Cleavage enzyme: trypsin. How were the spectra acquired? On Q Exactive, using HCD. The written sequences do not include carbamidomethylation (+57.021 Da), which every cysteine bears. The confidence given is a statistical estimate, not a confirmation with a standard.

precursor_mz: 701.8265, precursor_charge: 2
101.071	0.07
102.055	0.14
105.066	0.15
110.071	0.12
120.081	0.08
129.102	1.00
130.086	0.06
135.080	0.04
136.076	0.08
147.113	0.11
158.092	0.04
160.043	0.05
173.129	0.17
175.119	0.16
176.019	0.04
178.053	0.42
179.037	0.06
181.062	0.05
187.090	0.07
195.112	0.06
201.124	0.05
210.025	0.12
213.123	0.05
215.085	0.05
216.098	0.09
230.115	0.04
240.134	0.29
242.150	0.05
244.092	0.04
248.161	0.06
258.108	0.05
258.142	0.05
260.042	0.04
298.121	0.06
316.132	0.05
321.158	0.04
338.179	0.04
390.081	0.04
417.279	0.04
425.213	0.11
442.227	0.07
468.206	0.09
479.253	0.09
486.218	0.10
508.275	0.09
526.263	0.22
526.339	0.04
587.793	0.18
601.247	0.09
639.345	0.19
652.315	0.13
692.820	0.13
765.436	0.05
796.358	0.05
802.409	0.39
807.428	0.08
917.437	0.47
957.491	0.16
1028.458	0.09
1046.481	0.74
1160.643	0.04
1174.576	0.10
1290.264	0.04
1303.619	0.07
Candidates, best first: {"(ac)-GEKEDYLTSYR": "99%"}
Modifications: acetylation on the N-terminus | Formula: C61H91N15O23 | Calculated monoisotopic mass: 1401.6412 Da | Precursor error: -2.0 ppm | Intensity explained: 44% | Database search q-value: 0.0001 | Stretches of unproven order: none
Peak identities: immonium E = 102.055, immonium Y = 136.076, y1-NH3 = 158.092, y1 = 175.119, y2-NH3 = 321.158, y2 = 338.179, y3 = 425.213, b4-H2O = 468.206, b4 = 486.218, y4 = 526.263, y9^2 = 587.793, b5 = 601.247, y5 = 639.345, y10^2 = 652.315, parent-H2O^2 = 692.820, y6 = 802.409, y7 = 917.437, y8 = 1046.481, y9 = 1174.576, y10 = 1303.619